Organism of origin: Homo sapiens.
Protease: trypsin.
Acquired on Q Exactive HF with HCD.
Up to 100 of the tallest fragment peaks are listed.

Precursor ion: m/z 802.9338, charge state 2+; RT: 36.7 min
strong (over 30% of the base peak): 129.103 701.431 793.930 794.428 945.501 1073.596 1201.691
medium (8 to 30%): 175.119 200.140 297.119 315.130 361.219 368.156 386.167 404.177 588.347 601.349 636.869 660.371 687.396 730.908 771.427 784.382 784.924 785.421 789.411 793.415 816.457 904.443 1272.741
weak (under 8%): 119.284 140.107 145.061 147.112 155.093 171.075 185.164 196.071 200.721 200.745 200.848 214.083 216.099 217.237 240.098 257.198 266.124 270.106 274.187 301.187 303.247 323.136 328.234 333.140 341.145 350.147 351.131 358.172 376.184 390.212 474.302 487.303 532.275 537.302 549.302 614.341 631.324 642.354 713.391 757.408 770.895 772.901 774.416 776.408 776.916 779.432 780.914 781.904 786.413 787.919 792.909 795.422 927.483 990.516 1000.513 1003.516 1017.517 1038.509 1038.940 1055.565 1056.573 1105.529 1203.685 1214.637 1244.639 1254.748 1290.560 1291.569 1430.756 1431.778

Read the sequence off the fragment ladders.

The precursor, m/z 802.9338 with charge state 2+, has neutral mass 1603.853 Da.

Starting from water plus a proton (19.018), the y series reads from the C-terminus:
y1 175.119: +156.101 = R
y2 274.187: +99.068 = V
y3 361.219: +87.032 = S
y4 474.302: +113.083 = L/I
y5 588.347: +114.045 = N
y6 701.431: +113.084 = L/I
y7 816.457: +115.026 = D
y8 945.501: +129.044 = E
y9 1073.596: +128.095 = K
y10 1201.691: +128.095 = K
From the last y ion to the whole peptide (MH+): 403.17 = a gap of unknown composition

Series: b; read from: N-terminus; start: a proton (1.007):
b2 145.061: +144.054 = a mass that would fit G + S
b4 333.140: +188.079 = a mass that would fit G + M, or S + T
b5 404.177: +71.037 = A
b6 532.275: +128.098 = K
b7 660.371: +128.096 = K
b8 789.411: +129.040 = E
b9 904.443: +115.032 = D
b10 1017.517: +113.074 = L/I
b12 1244.639: +227.122 = a mass that would fit A + R, or L/I + N, or Q + V
b14 1430.756: +186.117 = a mass that would fit S + V
Delta (MH+ - H2O - last b): 156.09 = R

Putting the steps together: (144.054 Da)(188.079 Da)AKKEDLNLSVR. This is not a full sequence. L = Leu or Ile.

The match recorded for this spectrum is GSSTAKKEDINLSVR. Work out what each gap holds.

The gap of 144.054 is GS, calculated 144.053.
The gap of 188.079 is ST, calculated 188.080.
Total: 1603.853 Da calculated, 1603.853 Da from the precursor.

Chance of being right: 99%
What each peak is:
145.061  b2+
175.119  y1+
200.140  internal AK
214.083  b3-H2O+
257.198  internal KK
274.187  y2+
301.187  internal TAK
315.130  b4-H2O+
328.234  internal AKK
333.140  b4+
361.219  y3+
376.184  a5+
386.167  b5-H2O+
404.177  b5+
474.302  y4+
532.275  b6+
537.302  y9++
588.347  y5+
601.349  y10++
636.869  y11++
642.354  b7-H2O+
660.371  b7+
687.396  y12++
701.431  y6+
730.908  y13++
774.416  y14++
789.411  b8+
793.930  parent-H2O++
794.428  parent-NH3++
816.457  y7+
904.443  b9+
927.483  y8-H2O+
945.501  y8+
1017.517  b10+
1056.573  y9-NH3+
1073.596  y9+
1201.691  y10+
1244.639  b12+
1430.756  b14+